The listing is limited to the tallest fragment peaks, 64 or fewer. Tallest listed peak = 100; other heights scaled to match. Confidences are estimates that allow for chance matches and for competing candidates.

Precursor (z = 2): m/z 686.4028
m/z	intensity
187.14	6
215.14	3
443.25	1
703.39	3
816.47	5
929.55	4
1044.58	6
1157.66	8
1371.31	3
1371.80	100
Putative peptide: TIIDILTKRNNA (fairly confident, 90%)
PTMs: none
Molecular formula: C59H106N18O19
Error: +2.1 ppm
Explained intensity: 98%
Bond coverage: 5 of 11
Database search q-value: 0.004
Order not shown by the fragments: T1-I2, T7-A12
Marked peaks: 1371.80 is p, 1157.66 is y10, 187.14 is a2, 1044.58 is y9, 816.47 is y7, 929.55 is y8, 703.39 is y6, 215.14 is b2, 443.25 is b4

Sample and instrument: The sample is from Homo sapiens. The study characterises the HLA class I immunopeptidome of an Ewing sarcoma cell line expressing HLA-A*02:01 to find presented epitopes of the tumour-associated antigen LOXHD1. Cells were analysed before and after interferon gamma exposure, and the eluted peptides were fractionated into pools before LC-MS. Sample conditions: run type: fraction series; strain: SK-N-MC expressing HLA-A*02:01; material: cells; health: Ewing sarcoma; treatment: untreated; extract: HLA class I peptides (bb7.2 immunoprecipitation); fraction: 4. These peptides were analyzed without prior protease digestion. Mass spectrometer: Orbitrap Fusion.